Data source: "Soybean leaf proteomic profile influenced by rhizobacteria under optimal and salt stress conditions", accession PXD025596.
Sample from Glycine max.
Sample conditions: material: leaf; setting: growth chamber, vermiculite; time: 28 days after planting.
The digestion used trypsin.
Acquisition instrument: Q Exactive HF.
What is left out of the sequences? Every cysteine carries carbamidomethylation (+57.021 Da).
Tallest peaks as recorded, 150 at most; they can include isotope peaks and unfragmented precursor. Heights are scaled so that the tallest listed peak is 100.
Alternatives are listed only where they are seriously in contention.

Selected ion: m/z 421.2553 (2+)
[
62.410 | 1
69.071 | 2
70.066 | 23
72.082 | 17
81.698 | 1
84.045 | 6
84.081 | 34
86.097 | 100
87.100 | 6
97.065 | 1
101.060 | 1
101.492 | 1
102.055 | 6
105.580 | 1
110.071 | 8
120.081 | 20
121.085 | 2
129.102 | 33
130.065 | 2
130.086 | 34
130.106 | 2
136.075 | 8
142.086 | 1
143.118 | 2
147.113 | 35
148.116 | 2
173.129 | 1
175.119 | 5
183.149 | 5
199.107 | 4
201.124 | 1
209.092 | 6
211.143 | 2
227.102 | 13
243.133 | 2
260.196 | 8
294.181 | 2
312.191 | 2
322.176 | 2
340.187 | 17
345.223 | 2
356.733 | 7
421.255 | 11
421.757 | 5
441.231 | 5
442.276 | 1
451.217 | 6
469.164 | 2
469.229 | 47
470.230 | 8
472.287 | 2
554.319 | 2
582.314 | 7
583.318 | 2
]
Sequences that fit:
#1 LPEEILK | 0.75
#2 EELPLLK | 0.10
More than one peptide fits the precursor and some of the fragments.
Matched peaks for the first candidate:
147.113  y1
260.196  y2
211.143  b2
340.187  b3
469.229  b4
582.314  b5
129.102  y1-H2O
130.086  y1-NH3
322.176  b3-H2O
451.217  b4-H2O
183.149  a2
312.191  a3
441.231  a4
554.319  a5
421.255  precursor++
199.107  int. PE-CO
209.092  int. PE-H2O
227.102  int. PE
243.133  int. EI
70.066  immonium P
84.045  immonium E-H2O
84.081  immonium K-NH3
86.097  immonium L/I
102.055  immonium E
87.100  immonium L/I iso1
130.106  y1-H2O iso1
148.116  y1 iso1
421.757  precursor++ iso1
470.230  b4 iso1
583.318  b5 iso1